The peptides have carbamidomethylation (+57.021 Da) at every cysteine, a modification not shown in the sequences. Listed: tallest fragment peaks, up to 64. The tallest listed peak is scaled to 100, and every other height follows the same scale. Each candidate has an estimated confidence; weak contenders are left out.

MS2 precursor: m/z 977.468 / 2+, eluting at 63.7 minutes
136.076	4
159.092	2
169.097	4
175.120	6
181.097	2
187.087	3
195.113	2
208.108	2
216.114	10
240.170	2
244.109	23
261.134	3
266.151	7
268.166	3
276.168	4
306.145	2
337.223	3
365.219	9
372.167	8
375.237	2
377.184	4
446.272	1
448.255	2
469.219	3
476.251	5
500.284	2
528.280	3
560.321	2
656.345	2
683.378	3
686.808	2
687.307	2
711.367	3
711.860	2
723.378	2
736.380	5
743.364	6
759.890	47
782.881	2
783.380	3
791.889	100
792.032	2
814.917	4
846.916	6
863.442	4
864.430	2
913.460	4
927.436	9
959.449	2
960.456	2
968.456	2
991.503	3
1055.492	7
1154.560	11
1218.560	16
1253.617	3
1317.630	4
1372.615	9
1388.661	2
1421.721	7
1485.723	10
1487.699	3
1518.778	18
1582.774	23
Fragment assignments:
immonium Y	136.076
immonium W	159.092
internal-PA	169.097
y1	175.120
internal-PP	195.113
a2	216.114
b2	244.109
internal-PPA	266.151
internal-PAV	268.166
y2	276.168
internal-PPAV	365.219
b3	372.167
y3	375.237
y4	446.272
b4	469.219
internal-PPAVY	528.280
y5	560.321
internal-PPAVYQ	656.345
y13-CH4SO²⁺	711.367
y6	723.378
b7	736.380
y13²⁺	743.364
y14-CH4SO²⁺	759.890
y14-H2O²⁺	782.881
y14-NH3²⁺	783.380
y14²⁺	791.889
y15-H2O²⁺	846.916
y8-CH4SO	863.442
y8	927.436
precursor-H2O²⁺	968.456
y9-CH4SO	991.503
y9	1055.492
y10-CH4SO	1154.560
y10	1218.560
y11	1317.630
y12	1388.661
y13-CH4SO	1421.721
y13	1485.723
y14-CH4SO	1518.778
y14	1582.774
Hits:
1) GWQPPAVYQGM[Oxidation]YNAVTR (prob. 99%)
Chemical formula: C88H128N24O25S; Intensity explained: 85%; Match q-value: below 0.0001; From protein: NADP-dependent oxidoreductase domain-containing protein (Esi_0341_0018, D7FYC6); Position in protein: 183-199; Organism: Ectocarpus siliculosus; Order not fixed by the main ion series: G1-W2, G10-M11

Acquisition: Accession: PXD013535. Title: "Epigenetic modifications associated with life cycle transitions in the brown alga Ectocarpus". The sample was obtained from Ectocarpus siliculosus. Sample conditions: strain: Ec32; material: histones from isolated nuclei; extract: acid-extracted histones, SDS-PAGE gel band, protease digest. Enzymatic digestion was performed using trypsin. The peptide ions were fragmented by HCD; the mass spectrometer was Q Exactive HF-X.